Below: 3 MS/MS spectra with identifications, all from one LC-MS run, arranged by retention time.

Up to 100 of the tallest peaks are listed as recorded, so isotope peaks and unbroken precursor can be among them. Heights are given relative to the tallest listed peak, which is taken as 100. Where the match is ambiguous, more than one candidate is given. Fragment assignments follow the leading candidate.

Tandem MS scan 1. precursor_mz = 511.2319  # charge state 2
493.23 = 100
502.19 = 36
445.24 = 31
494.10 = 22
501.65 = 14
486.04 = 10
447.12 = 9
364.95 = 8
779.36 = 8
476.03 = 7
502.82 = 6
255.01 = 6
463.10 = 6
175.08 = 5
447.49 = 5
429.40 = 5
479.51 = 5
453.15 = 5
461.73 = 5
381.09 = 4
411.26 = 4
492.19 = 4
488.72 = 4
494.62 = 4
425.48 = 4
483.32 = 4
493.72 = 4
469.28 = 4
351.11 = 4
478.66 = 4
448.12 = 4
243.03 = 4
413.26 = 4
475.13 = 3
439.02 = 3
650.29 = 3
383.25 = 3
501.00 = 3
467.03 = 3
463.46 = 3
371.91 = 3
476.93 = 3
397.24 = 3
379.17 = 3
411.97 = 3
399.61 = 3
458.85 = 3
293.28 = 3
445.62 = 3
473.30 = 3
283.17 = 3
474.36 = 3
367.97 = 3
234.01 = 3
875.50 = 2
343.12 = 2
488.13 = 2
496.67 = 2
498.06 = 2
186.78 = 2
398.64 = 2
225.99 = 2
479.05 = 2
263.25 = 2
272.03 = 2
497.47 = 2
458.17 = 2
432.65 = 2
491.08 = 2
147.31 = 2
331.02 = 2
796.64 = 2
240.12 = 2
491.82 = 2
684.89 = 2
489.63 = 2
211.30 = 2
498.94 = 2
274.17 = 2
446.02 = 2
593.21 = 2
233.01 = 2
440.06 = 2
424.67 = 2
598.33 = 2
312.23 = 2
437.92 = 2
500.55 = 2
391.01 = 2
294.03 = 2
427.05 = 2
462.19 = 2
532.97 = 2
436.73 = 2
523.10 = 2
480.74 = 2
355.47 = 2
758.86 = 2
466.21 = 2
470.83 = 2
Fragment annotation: 502.19 [prec-H2O²⁺], 445.24 [y8-H2O²⁺], 364.95 [y3], 779.36 [y7], 411.26 [b4-H2O], 243.03 [b2], 650.29 [y6], 875.50 [b8], 225.99 [b2-NH3]
Interpretation: NQEGVEM[Oxidation]AK - strong, 95%
Chemical formula: C40H68N12O17S | Bonds covered: 4 of 8 | Source protein: NADP-dependent oxidoreductase domain-containing protein (AB1Y20_005318, A0AB34J3Y8) | Order taken from the database: N1-Q2, G4-E6, M7-A8

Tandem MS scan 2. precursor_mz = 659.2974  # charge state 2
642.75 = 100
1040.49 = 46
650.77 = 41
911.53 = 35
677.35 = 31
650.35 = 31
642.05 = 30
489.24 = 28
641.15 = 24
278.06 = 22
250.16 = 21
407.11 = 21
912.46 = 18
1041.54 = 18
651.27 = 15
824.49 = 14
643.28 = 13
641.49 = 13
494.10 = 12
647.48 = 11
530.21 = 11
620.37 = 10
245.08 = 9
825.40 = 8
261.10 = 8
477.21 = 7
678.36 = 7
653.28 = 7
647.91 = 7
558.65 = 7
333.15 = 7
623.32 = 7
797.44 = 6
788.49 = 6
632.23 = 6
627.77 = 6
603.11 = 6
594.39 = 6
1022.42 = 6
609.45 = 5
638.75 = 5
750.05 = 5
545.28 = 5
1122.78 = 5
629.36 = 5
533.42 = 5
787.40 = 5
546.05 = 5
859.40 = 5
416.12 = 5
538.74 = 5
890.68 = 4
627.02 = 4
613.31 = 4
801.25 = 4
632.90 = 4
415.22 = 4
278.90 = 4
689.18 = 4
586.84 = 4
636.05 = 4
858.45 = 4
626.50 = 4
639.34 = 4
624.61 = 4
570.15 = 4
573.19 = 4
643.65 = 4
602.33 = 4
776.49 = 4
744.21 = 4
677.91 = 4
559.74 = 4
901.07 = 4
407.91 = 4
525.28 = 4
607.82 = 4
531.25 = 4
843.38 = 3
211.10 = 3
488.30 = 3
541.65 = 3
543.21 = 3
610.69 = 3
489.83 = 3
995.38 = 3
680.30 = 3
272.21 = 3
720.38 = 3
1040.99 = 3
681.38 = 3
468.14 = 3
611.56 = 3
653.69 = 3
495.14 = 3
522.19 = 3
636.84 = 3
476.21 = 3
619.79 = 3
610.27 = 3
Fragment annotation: 1040.49 [y10], 650.77 [prec-H2O²⁺], 911.53 [y9], 677.35 [y7], 641.15 [b5], 278.06 [b2], 250.16 [a2], 407.11 [b3], 912.46 [y9 M+1], 824.49 [y8], 494.10 [b4], 620.37 [y6], 825.40 [y8 M+1], 261.10 [b2-NH3], 477.21 [b4-NH3], 333.15 [y3], 623.32 [b5-H2O], 533.42 [y5], 613.31 [a5], 680.30 [b6-H2O], 495.14 [b4 M+1], 476.21 [b4-H2O]
Interpretation: NYESFGSSLGEK - very strong, 99%
Chemical formula: C57H84N14O22 | Bonds covered: 7 of 11 | Source protein: Uncharacterized protein (AB1Y20_018017, A0AB34JQK3) | Order taken from the database: N1-Y2, S8-L9, G10-K12

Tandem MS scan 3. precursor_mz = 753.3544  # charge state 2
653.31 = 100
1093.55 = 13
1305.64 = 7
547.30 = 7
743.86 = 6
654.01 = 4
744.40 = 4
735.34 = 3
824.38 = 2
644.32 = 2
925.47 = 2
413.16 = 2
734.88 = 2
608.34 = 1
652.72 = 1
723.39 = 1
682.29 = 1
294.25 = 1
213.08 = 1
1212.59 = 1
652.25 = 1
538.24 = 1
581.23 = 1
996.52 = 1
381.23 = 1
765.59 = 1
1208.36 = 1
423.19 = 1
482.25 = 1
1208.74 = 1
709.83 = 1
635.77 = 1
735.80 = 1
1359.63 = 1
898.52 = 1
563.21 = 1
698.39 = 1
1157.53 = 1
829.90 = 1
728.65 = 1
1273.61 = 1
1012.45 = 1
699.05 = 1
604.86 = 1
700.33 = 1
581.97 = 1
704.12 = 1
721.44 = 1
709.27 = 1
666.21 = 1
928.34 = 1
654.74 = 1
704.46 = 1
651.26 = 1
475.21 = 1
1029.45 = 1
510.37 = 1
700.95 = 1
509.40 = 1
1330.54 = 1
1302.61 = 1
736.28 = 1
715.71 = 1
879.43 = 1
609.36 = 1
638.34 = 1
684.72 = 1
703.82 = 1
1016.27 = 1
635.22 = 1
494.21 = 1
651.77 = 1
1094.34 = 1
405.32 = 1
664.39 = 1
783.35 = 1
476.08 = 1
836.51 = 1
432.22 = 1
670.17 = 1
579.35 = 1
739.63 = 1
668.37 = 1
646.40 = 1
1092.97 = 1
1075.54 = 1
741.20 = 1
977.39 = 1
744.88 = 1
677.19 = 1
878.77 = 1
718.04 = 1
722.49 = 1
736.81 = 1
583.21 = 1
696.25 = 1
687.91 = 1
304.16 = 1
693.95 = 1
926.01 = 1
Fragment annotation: 653.31 [y12²⁺], 1093.55 [y10], 1305.64 [y12], 547.30 [y10²⁺], 744.40 [prec-H2O²⁺], 824.38 [y7], 644.32 [y12-H2O²⁺], 925.47 [y8]
Interpretation: SLPDPATTDNAEFK - strong, 90%
Chemical formula: C65H100N16O25 | Bonds covered: 4 of 13 | Source protein: Adenosylhomocysteinase (AB1Y20_002064, A0AB34J6W0) | Order taken from the database: S1-L2, P3-D4, P5-A6, T8-K14

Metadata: The sample comes from Prymnesium parvum. Recorded for this sample: strain: 12B1; material: lyophilized cell pellet; extract: tryptic peptides (urea/SDS lysate). Protein digestion was performed with trypsin. The measurements used Orbitrap Fusion as the mass spectrometer and CID for fragmentation. Expect fragment mass errors of up to 0.5 m/z.